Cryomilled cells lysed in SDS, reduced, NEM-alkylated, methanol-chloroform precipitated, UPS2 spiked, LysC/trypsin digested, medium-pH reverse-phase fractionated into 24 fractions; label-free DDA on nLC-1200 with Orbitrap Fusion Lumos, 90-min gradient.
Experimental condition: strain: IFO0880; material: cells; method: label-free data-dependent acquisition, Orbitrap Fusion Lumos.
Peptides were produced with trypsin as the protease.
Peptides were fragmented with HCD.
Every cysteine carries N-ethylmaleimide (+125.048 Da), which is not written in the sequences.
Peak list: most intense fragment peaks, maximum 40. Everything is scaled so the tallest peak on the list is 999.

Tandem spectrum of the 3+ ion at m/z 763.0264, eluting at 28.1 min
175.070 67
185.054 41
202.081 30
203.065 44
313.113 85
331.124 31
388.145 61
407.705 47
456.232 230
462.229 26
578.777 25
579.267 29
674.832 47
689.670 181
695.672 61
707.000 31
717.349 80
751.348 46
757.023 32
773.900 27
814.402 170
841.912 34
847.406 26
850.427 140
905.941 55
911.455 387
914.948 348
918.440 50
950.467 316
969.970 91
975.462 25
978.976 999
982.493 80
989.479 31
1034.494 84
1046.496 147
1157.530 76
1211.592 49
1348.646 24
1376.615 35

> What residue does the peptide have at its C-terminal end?
It is lysine (K).

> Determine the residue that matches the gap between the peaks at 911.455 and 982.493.
For a gap of 71.038, the match is alanine (A), with residue mass 71.037.

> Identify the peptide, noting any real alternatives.
DSQGAEH[+15.9949]VVHTQAPPPSASNNK (confidence 0.90)

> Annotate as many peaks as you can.
m/z 175.07: a2
m/z 185.05: b2-H2O
m/z 202.08: SN internal
m/z 203.07: b2
m/z 313.11: b3-H2O
m/z 331.12: b3
m/z 388.15: b4
m/z 407.71: y8²⁺
m/z 456.23: y9²⁺
m/z 462.23: y4
m/z 674.83: y13²⁺
m/z 695.67: y20³⁺
m/z 717.35: y7
m/z 757.02: parent-H2O³⁺
m/z 773.90: y15²⁺
m/z 814.40: y8
m/z 841.91: y16-NH3²⁺
m/z 850.43: y16²⁺
m/z 905.94: y17-H2O²⁺
m/z 911.46: y9
m/z 914.95: y17²⁺
m/z 950.47: y18²⁺
m/z 969.97: y19-H2O²⁺
m/z 978.98: y19²⁺
m/z 982.49: y10
m/z 1034.49: y20-NH3²⁺
m/z 1211.59: y12
m/z 1348.65: y13
m/z 1376.62: b13